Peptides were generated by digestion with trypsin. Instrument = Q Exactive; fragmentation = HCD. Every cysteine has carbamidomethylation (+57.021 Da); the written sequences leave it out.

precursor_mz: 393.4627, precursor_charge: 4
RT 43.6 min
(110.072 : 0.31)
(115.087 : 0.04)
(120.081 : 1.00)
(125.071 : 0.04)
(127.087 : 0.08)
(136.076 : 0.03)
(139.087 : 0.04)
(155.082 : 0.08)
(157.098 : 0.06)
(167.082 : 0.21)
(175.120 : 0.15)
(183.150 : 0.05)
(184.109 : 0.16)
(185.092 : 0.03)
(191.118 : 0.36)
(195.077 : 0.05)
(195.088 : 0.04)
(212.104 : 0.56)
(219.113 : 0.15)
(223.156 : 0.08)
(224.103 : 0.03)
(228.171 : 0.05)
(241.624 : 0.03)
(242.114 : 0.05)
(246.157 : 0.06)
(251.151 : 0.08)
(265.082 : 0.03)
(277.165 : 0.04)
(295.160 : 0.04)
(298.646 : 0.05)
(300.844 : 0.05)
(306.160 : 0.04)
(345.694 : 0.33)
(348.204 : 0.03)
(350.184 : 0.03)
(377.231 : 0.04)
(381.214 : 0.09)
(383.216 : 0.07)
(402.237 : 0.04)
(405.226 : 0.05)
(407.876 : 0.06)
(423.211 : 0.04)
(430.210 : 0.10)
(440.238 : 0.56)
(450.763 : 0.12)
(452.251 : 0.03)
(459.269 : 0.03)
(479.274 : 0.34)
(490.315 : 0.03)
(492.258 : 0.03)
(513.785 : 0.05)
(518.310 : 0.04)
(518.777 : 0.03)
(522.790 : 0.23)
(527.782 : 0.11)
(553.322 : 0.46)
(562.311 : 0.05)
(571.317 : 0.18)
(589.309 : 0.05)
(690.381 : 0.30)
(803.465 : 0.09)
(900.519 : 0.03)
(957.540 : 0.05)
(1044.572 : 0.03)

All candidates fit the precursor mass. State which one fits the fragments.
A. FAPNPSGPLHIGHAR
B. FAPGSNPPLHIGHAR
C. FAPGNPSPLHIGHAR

Option: A; peptide: FAPNPSGPLHIGHAR.

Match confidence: 0.99
Fragment assignments: 120.08 imm(F), 212.10 internal PN, 440.24 y4, 553.32 y5, 191.12 a2, 479.27 y9^2+, 345.69 y6^2+, 110.07 imm(H), 690.38 y6, 522.79 y10^2+, 167.08 internal PS-H2O, 571.32 y11^2+, 184.11 internal PN-CO, 219.11 b2, 175.12 y1, 450.76 y8^2+, 430.21 b4, 381.21 y11^3+, 803.47 y7, 155.08 internal GP, 223.16 internal LH-CO, 127.09 internal GP-CO, 251.15 internal LH, 383.22 y3, 246.16 y2, 157.10 internal PS-CO, 513.79 y10-H2O^2+, 589.31 internal PSGPLH, 300.84 y8^3+, 957.54 y9, 242.11 internal PSG, 562.31 y11-H2O^2+, 405.23 internal GPLH, 518.31 internal PLHIG, 402.24 y7^2+, 423.21 y4-NH3, 195.09 internal GH, 277.17 y5^2+, 900.52 y8, 348.20 internal PLH, 452.25 internal PSGPL, 224.10 internal PSG-H2O, 1044.57 y10, 185.09 internal PS